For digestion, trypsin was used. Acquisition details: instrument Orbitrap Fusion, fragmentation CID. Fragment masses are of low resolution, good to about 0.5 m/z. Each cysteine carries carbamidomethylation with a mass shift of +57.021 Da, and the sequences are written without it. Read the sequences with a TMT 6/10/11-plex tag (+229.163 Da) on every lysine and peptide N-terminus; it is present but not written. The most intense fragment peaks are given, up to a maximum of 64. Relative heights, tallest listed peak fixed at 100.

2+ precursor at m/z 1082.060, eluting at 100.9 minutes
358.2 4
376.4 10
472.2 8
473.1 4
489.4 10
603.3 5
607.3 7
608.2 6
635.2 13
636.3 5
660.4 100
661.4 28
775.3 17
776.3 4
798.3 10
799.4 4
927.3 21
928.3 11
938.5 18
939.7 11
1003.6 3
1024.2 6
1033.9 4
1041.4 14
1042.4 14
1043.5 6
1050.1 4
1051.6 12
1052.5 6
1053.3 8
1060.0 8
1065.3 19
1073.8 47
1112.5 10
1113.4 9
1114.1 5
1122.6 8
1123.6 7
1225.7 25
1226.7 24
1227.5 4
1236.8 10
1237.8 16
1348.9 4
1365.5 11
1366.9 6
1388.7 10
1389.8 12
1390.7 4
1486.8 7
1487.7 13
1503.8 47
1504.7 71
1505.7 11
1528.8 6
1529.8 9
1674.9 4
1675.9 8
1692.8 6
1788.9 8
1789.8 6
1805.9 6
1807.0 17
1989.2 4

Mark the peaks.
y1 at 376.4, y2 at 489.4, y3 at 603.3, y4 at 660.4, y5 at 775.3, y6 at 938.5, y7 at 1051.6, y8 at 1122.6, y9 at 1236.8, y10 at 1365.5, y11 at 1528.8, y13 at 1805.9, b3 at 635.2, b4 at 798.3, b5 at 927.3, b6 at 1041.4, b7 at 1112.5, b8 at 1225.7, b9 at 1388.7, b10 at 1503.8, y13-NH3 at 1788.9, b6-NH3 at 1024.2, b10-NH3 at 1486.8, a3 at 607.3, b3 M+1 at 636.3, y4 M+1 at 661.4, y5 M+1 at 776.3, b4 M+1 at 799.4, b5 M+1 at 928.3, y6 M+1 at 939.7, y7 M+1 at 1052.5, b8 M+1 at 1226.7, y13-NH3 M+1 at 1789.8

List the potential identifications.
QNYYENALYDGNLK (high, 99%)

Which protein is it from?
Squalene-tetrahymanol cyclase (PAPYR_6428, A0ABQ8UHK5), residues 254 to 267 (not unique: other genes encoding it, 1).

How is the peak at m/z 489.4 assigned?
m/z 489.4: y2, the last 2 residues (LK), charge 1+.

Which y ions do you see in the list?
y1, y2, y3, y4, y5, y6, y7, y8, y9, y10, y11 and y13.

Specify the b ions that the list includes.
b3, b4, b5, b6, b7, b8, b9 and b10.